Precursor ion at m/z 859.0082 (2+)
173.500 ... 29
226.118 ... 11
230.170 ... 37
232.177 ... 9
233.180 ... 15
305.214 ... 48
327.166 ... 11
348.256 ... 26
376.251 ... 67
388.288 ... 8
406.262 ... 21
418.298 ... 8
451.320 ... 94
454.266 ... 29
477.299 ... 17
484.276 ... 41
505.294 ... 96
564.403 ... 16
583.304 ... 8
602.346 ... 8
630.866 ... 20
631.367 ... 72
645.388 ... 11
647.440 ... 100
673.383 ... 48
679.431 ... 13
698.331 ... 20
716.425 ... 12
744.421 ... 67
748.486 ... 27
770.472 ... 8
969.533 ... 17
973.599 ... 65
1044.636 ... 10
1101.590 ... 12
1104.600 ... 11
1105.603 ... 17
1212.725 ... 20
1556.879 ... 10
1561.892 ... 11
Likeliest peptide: (tmtpro)-AEPAAPQTPVK(tmtpro) - 0.99
Theoretical neutral mass: 1716.0067 Da; Error: -2.8 ppm; Matched intensity: 65%; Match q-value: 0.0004; Residues whose order the peaks leave open: P6-Q7, P9-V10
Assignments:
647.440	y3
505.294	b2
451.320	y1
376.251	b1
744.421	b5
973.599	y6
305.214	whole tag
673.383	b4
748.486	y4
348.256	a1
1212.725	y9
969.533	b7
477.299	a2
716.425	a5
327.166	internal PQT
645.388	a4
226.118	internal PQ
1044.636	y7
602.346	b3

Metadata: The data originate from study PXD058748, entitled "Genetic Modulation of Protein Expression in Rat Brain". Sampled organism(s): Rattus norvegicus. Recorded for this sample: material: whole brain. Protein cleavage by trypsin. Instrument: Orbitrap Fusion; fragmentation: HCD.